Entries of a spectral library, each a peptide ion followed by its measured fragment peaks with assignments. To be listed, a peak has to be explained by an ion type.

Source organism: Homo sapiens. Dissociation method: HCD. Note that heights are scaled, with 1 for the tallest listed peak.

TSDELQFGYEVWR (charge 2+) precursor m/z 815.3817
    120.08 0.040 [imm. F]
    136.08 0.074 [imm. Y]
    159.09 0.041 [imm. W]
    161.09 0.032 [a(2)]
    171.08 0.042 [b(2)-H2O]
    175.12 0.152 [y(1)]
    185.05 0.023 [int(SD-H2O)]
    189.09 0.048 [b(2)]
    203.07 0.034 [int(SD)]
    215.14 0.039 [int(EL-CO)]
    217.08 0.026 [int(DE-CO)]
    225.12 0.027 [int(EL-H2O)]
    242.15 0.058 [int(LQ)]
    243.13 0.048 [int(EL)]
    245.08 0.186 [int(DE)]
    286.10 0.149 [b(3)-H2O]
    304.11 0.137 [b(3)]
    314.10 0.031 [int(SDE-H2O)]
    332.11 0.084 [int(SDE)]
    340.15 0.018 [int(DEL-H2O)]
    344.17 0.024 [y(2)-NH3]
    358.16 0.146 [int(DEL)]
    361.20 0.308 [y(2)]
    405.16 0.042 [a(4)]
    415.15 0.135 [b(4)-H2O]
    433.16 0.223 [b(4)]
    445.19 0.043 [int(SDEL)]
    460.27 0.204 [y(3)]
    486.22 0.020 [int(DELQ)]
    518.24 0.099 [a(5)]
    528.23 0.158 [b(5)-H2O]
    546.24 0.184 [b(5)]
    571.30 0.024 [y(4)-H2O]
    589.31 0.281 [y(4)]
    656.29 0.092 [b(6)-H2O]
    674.30 0.087 [b(6)]
    752.37 0.180 [y(5)]
    803.35 0.074 [b(7)-H2O]
    809.39 0.984 [y(6)]
    860.38 0.025 [b(8)-H2O]
    956.46 1.000 [y(7)]
    1066.52 0.046 [y(8)-H2O]
    1067.50 0.141 [y(8)-NH3]
    1084.52 0.613 [y(8)]
    1170.50 0.021 [b(10)]
    1197.60 0.206 [y(9)]
    1326.64 0.044 [y(10)]
Confidence in the match: 0.99

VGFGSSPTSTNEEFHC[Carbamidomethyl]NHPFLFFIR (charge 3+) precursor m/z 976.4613
    110.07 0.052 [imm. H]
    120.08 0.659 [imm. F]
    129.10 0.042 [a(2)]
    157.10 0.067 [b(2)]
    171.11 0.028 [int(PT-CO)]
    175.12 0.182 [y(1)]
    177.10 0.097 [int(GF-CO)]
    181.10 0.036 [int(PT-H2O)]
    199.11 0.076 [int(PT)]
    205.10 0.154 [int(GF)]
    262.12 0.078 [int(GFG)]
    274.12 0.046 [int(FGS-H2O)]
    288.20 0.035 [y(2)]
    292.13 0.037 [int(FGS)]
    304.17 0.040 [b(3)]
    333.19 0.035 [a(4)]
    349.15 0.044 [int(GFGS)]
    361.19 0.053 [b(4)]
    430.21 0.054 [b(5)-H2O]
    435.27 0.106 [y(3)]
    517.24 0.057 [b(6)-H2O]
    582.34 0.108 [y(4)]
    630.27 0.031 [int(PTSTNE)]
    675.84 0.029 [y(10)++]
    695.42 0.064 [y(5)]
    744.37 0.092 [y(11)++]
    817.91 0.083 [y(12)++]
    842.49 0.037 [y(6)]
    882.43 0.061 [y(13)++]
    938.44 0.036 [y(14)-NH3++]
    939.55 0.689 [y(7)]
    946.95 0.064 [y(14)++]
    970.79 0.032 [precursor-NH3+++]
    995.46 0.048 [y(15)-NH3++]
    1003.97 0.135 [y(15)++]
    1043.44 0.059 [b(19)++]
    1054.50 0.176 [y(16)++]
    1076.60 0.139 [y(8)]
    1089.51 0.067 [y(17)-NH3++]
    1098.01 0.299 [y(17)++]
    1139.53 0.048 [y(18)-H2O++]
    1148.53 0.184 [y(18)++]
    1188.06 0.100 [y(19)-H2O++]
    1188.55 0.237 [y(19)-NH3++]
    1190.65 0.132 [y(9)]
    1197.06 1.000 [y(19)++]
    1231.57 0.030 [y(20)-H2O++]
    1232.07 0.076 [y(20)-NH3++]
    1240.58 0.249 [y(20)++]
    1275.59 0.065 [y(21)-NH3++]
    1284.10 0.111 [y(21)++]
    1304.09 0.047 [y(22)-NH3++]
    1312.61 0.174 [y(22)++]
    1350.68 0.227 [y(10)]
    1414.65 0.031 [y(24)++]
    1487.74 0.152 [y(11)]
    1634.81 0.073 [y(12)]
    1763.85 0.032 [y(13)]
Confidence in the match: 0.99

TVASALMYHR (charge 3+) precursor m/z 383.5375
    110.07 0.011 [imm. H]
    131.08 0.062 [int(AS-CO)]
    136.08 0.039 [imm. Y]
    141.07 0.017 [int(AS-H2O)]
    143.12 0.020 [int(VA-CO)]
    157.13 0.029 [int(AL-CO)]
    159.08 0.084 [int(AS)]
    171.11 0.024 [int(VA)]
    173.13 1.000 [a(2)]
    175.12 0.100 [y(1)]
    183.11 0.016 [b(2)-H2O]
    185.13 0.019 [int(AL)]
    201.13 0.234 [b(2)]
    212.10 0.177 [int(ASA-H2O)]
    230.12 0.074 [int(ASA)]
    238.13 0.010 [y(3)++]
    272.16 0.039 [b(3)]
    303.65 0.027 [y(4)++]
    312.18 0.091 [y(2)]
    343.20 0.053 [int(ASAL)]
    360.19 0.088 [y(5)++]
    395.71 0.112 [y(6)++]
    412.22 0.011 [b(5)-H2O]
    430.22 0.016 [y(7)-H2O++]
    439.22 0.188 [y(7)++]
    465.74 0.055 [y(8)-H2O++]
    474.74 0.454 [y(8)++]
    475.24 0.523 [y(3)]
    524.28 0.024 [y(9)++]
    524.78 0.024 [y(9)++ M+1]
    525.31 0.016 [b(6)-H2O]
    606.29 0.406 [y(4)]
    719.37 0.175 [y(5)]
    790.41 0.133 [y(6)]
    877.44 0.052 [y(7)]
Confidence in the match: 0.99

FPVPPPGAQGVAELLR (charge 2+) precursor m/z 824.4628
    120.08 0.069 [imm. F]
    155.08 0.015 [int(PG)]
    169.13 0.031 [int(PV-CO)]
    175.12 0.031 [y(1)]
    195.11 0.025 [int(PP)]
    197.13 0.027 [int(PV)]
    217.13 0.082 [a(2)]
    245.13 0.160 [b(2)]
    326.19 0.052 [b(3)-H2O]
    344.20 0.045 [b(3)]
    401.29 0.021 [y(3)]
    441.25 0.035 [b(4)]
    555.82 0.151 [y(11)++]
    601.37 0.020 [y(5)]
    604.34 0.547 [y(12)++]
    652.87 1.000 [y(13)++]
    702.41 0.019 [y(14)++]
    757.46 0.038 [y(7)]
    885.51 0.020 [y(8)]
    1013.57 0.032 [y(10)]
    1110.63 0.191 [y(11)]
    1207.68 0.179 [y(12)]
    1304.73 0.290 [y(13)]
    1403.79 0.039 [y(14)]
Confidence in the match: 0.99

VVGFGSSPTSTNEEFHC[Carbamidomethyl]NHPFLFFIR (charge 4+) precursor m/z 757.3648
    110.07 0.109 [imm. H]
    120.08 0.535 [imm. F]
    129.10 0.059 [int(VG-CO)]
    145.06 0.044 [int(GS)]
    157.10 0.080 [int(VG)]
    171.11 0.101 [int(PT-CO)]
    171.15 1.000 [a(2)]
    175.12 0.201 [y(1)]
    177.10 0.322 [int(GF-CO)]
    185.09 0.055 [int(SP)]
    199.11 0.080 [int(PT)]
    199.14 0.410 [b(2)]
    205.10 0.213 [int(GF)]
    256.17 0.210 [b(3)]
    262.12 0.098 [int(GFG)]
    268.13 0.076 [int(SPT-H2O)]
    286.14 0.045 [int(SPT)]
    349.15 0.047 [int(GFGS)]
    358.21 0.045 [int(PFL)]
    435.27 0.061 [y(3)]
    470.28 0.070 [y(7)++]
    582.34 0.096 [y(4)]
    675.84 0.058 [y(10)++]
    695.43 0.083 [y(5)]
    732.34 0.070 [y(17)+++]
    744.37 0.123 [y(11)++]
    744.87 0.139 [y(11)++ M+1]
    766.03 0.046 [y(18)+++]
    798.38 0.336 [y(19)+++]
    817.91 0.165 [y(12)++]
    827.38 0.052 [y(20)+++]
    827.72 0.122 [y(20)+++ M+1]
    842.49 0.078 [y(6)]
    882.43 0.111 [y(13)++]
    937.95 0.056 [y(14)-H2O++]
    939.55 0.604 [y(7)]
    946.95 0.121 [y(14)++]
    995.46 0.055 [y(15)-NH3++]
    1003.97 0.195 [y(15)++]
    1054.50 0.166 [y(16)++]
    1076.61 0.114 [y(8)]
    1089.01 0.054 [y(17)-H2O++]
    1089.50 0.088 [y(17)-NH3++]
    1098.01 0.283 [y(17)++]
    1140.03 0.060 [y(18)-NH3++]
    1148.54 0.185 [y(18)++]
    1188.06 0.062 [y(19)-H2O++]
    1188.56 0.100 [y(19)-NH3++]
    1190.64 0.085 [y(9)]
    1197.06 0.470 [y(19)++]
    1240.58 0.086 [y(20)++]
    1284.10 0.043 [y(21)++]
    1312.60 0.081 [y(22)++]
    1350.68 0.115 [y(10)]
    1487.73 0.088 [y(11)]
Confidence in the match: 0.99